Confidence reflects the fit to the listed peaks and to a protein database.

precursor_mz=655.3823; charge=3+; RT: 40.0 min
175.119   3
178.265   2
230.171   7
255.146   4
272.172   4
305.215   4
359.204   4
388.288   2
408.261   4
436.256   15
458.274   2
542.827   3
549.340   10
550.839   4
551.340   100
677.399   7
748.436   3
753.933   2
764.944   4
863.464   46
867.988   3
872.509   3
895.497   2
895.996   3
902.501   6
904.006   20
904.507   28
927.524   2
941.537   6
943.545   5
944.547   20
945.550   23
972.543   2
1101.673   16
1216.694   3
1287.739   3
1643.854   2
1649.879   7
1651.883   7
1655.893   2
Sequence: [TMTpro]-MLQADPNK[TMTpro]VSPR [0.99]
Mods: a TMTpro tag on the N-terminus and a TMTpro tag on K8 | Chemical formula: C73[13C]14H148N20[15N]4O24S | Calculated mass: 1963.1170 Da | Intensity explained: 60% | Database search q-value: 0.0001 | Taxon: Mus musculus | Measured neutral mass: 1963.125 Da | Residues whose order the peaks leave open: P6-K8
What each peak is:
175.119   3 = y1
178.265   2 = ?
230.171   7 = ?
255.146   4 = y2-NH3
272.172   4 = y2
305.215   4 = intact tag
359.204   4 = y3
388.288   2 = ?
408.261   4 = a1
436.256   15 = b1
458.274   2 = y4
542.827   3 = y7-NH3^2+
549.340   10 = b2
550.839   4 = ?
551.340   100 = y7^2+
677.399   7 = b3
748.436   3 = b4
753.933   2 = b8^2+
764.944   4 = y11^2+
863.464   46 = b5
867.988   3 = ?
872.509   3 = ?
895.497   2 = ?
895.996   3 = ?
902.501   6 = ?
904.006   20 = ?
904.507   28 = ?
927.524   2 = ?
941.537   6 = ?
943.545   5 = ?
944.547   20 = ?
945.550   23 = ?
972.543   2 = ?
1101.673   16 = y7
1216.694   3 = y8
1287.739   3 = y9
1643.854   2 = ?
1649.879   7 = ?
1651.883   7 = ?
1655.893   2 = ?

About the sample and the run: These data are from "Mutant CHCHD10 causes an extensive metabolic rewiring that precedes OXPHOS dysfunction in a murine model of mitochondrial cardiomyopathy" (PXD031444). Sample: Mus musculus. Experimental condition: material: heart. Cleavage enzyme: trypsin. Instrument: Orbitrap Fusion Lumos, HCD.